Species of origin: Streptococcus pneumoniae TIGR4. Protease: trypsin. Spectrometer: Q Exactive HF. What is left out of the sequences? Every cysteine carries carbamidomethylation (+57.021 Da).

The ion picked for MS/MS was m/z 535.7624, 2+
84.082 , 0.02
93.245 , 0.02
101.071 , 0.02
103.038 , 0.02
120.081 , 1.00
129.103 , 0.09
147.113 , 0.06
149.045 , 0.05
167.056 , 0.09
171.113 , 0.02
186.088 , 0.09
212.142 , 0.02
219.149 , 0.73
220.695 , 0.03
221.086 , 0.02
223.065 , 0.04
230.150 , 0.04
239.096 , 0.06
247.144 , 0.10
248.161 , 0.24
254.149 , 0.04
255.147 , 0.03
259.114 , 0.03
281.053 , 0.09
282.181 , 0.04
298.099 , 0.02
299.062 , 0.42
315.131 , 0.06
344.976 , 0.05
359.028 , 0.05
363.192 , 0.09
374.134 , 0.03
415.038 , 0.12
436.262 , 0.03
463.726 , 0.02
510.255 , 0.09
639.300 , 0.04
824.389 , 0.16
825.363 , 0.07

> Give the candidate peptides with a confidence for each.
* FVGQEFDTK, confident

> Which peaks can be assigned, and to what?
147.11	y1
248.16	y2
363.19	y3
510.26	y4
639.30	y5
824.39	y7
247.14	b2
129.10	y1-H2O
230.15	y2-H2O
219.15	a2
186.09	internal-GQ
315.13	internal-GQE
84.08	imm. K-NH3
101.07	imm. Q
120.08	imm. F

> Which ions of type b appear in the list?
b2.

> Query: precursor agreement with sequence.
Using the theoretical m/z of 535.7613, one obtains an error of +2.1 ppm.

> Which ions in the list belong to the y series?
y1, y2, y3, y4, y5 and y7.

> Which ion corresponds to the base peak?
m/z 120.081 represents imm. F, namely the immonium ion of phenylalanine.